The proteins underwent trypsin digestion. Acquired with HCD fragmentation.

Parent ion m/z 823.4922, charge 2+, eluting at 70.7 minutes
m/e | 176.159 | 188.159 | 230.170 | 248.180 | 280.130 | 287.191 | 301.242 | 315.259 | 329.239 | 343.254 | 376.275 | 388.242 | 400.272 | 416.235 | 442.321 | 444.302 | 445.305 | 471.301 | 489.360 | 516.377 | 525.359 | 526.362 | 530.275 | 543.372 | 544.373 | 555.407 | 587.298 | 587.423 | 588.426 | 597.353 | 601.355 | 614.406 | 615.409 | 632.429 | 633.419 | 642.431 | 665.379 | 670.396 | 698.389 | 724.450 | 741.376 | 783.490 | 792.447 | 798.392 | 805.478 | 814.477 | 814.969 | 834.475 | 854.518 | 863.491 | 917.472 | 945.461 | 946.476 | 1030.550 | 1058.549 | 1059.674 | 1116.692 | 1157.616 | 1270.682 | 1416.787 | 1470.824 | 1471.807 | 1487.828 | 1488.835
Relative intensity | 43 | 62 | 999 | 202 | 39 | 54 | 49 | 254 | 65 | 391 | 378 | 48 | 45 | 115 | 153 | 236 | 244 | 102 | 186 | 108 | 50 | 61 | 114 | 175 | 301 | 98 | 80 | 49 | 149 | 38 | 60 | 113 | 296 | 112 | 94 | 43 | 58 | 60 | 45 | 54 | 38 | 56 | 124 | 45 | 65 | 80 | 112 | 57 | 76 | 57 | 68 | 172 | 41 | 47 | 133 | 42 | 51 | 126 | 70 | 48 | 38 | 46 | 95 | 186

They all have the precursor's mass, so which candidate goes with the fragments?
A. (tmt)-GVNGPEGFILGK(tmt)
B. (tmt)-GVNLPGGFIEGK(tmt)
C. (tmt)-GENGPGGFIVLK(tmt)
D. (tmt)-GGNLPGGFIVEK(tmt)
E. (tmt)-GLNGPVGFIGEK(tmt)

Best fit: C
Counting the matched b and y ions gives 3 for A, 3 for B, 15 for C, 3 for D and 4 for E.

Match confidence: 90%
Annotated peaks:
tag ion: 230.170
b1: 287.191
y1: 376.275
a2: 388.242
b2: 416.235
y2: 489.360
b3: 530.275
b4: 587.298
y3: 588.426
b6: 741.376
b7: 798.392
prec-H2O²⁺: 814.477
prec-NH3²⁺: 814.969
a8: 917.472
b8: 945.461
a9: 1030.550
b9: 1058.549
y8: 1059.674
y9: 1116.692
b10: 1157.616
b11: 1270.682